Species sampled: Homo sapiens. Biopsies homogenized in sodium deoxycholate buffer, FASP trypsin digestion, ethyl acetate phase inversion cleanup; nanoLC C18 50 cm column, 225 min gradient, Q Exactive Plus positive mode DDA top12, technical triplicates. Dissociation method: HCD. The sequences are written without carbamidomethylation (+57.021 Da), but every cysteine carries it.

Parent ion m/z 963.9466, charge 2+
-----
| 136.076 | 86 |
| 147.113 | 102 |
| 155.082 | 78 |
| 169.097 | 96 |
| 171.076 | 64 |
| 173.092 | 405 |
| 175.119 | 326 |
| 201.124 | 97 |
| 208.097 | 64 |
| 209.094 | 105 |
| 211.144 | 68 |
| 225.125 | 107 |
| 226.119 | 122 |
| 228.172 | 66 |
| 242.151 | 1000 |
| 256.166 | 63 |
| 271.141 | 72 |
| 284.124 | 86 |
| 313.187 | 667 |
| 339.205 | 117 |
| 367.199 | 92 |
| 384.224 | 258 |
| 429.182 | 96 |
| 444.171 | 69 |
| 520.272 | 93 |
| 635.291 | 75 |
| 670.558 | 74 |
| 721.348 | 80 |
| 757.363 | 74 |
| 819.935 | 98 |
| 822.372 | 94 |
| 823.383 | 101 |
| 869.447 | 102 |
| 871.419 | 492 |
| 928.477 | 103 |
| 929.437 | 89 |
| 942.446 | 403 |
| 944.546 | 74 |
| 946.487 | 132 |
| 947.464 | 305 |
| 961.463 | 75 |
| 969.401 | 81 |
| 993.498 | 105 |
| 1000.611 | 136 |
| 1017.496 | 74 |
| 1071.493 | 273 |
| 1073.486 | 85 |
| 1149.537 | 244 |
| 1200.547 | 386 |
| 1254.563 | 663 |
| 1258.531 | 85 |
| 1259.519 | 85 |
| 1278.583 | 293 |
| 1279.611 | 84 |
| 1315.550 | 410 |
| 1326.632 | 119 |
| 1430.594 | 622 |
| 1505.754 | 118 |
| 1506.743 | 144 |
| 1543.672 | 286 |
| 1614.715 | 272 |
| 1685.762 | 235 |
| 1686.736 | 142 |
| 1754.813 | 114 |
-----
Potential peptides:
  LQAALDDEEAGGRPAMEPG | near certain
Formula: C79H127N23O31S; Calculated mass: 1925.8789 Da; Precursor mass error: -0.1 ppm; Share of listed intensity explained: 57%; Backbone bonds with an ion: 12 of 18; From protein: Heterogeneous nuclear ribonucleoprotein U (HNRNPU, Q00839); Location: 38-56; Taxon: Homo sapiens; Neutral mass: 1925.879 Da
Explained peaks:
-----
| 136.076 | 86 | = none
| 147.113 | 102 | = none
| 155.082 | 78 | = y2-18
| 169.097 | 96 | = int PA
| 171.076 | 64 | = none
| 173.092 | 405 | = y2
| 175.119 | 326 | = none
| 201.124 | 97 | = none
| 208.097 | 64 | = none
| 209.094 | 105 | = none
| 211.144 | 68 | = none
| 225.125 | 107 | = b2-17
| 226.119 | 122 | = none
| 228.172 | 66 | = none
| 242.151 | 1000 | = b2
| 256.166 | 63 | = int AAL
| 271.141 | 72 | = int QAA
| 284.124 | 86 | = y3-18
| 313.187 | 667 | = b3
| 339.205 | 117 | = none
| 367.199 | 92 | = b4-17
| 384.224 | 258 | = b4
| 429.182 | 96 | = int PAME
| 444.171 | 69 | = none
| 520.272 | 93 | = none
| 635.291 | 75 | = none
| 670.558 | 74 | = none
| 721.348 | 80 | = none
| 757.363 | 74 | = y7
| 819.935 | 98 | = none
| 822.372 | 94 | = none
| 823.383 | 101 | = none
| 869.447 | 102 | = none
| 871.419 | 492 | = y9
| 928.477 | 103 | = none
| 929.437 | 89 | = none
| 942.446 | 403 | = y10
| 944.546 | 74 | = none
| 946.487 | 132 | = none
| 947.464 | 305 | = none
| 961.463 | 75 | = none
| 969.401 | 81 | = none
| 993.498 | 105 | = none
| 1000.611 | 136 | = none
| 1017.496 | 74 | = none
| 1071.493 | 273 | = y11
| 1073.486 | 85 | = none
| 1149.537 | 244 | = none
| 1200.547 | 386 | = y12
| 1254.563 | 663 | = none
| 1258.531 | 85 | = none
| 1259.519 | 85 | = none
| 1278.583 | 293 | = none
| 1279.611 | 84 | = none
| 1315.550 | 410 | = y13
| 1326.632 | 119 | = b13
| 1430.594 | 622 | = y14
| 1505.754 | 118 | = none
| 1506.743 | 144 | = none
| 1543.672 | 286 | = y15
| 1614.715 | 272 | = y16
| 1685.762 | 235 | = y17
| 1686.736 | 142 | = none
| 1754.813 | 114 | = b17
-----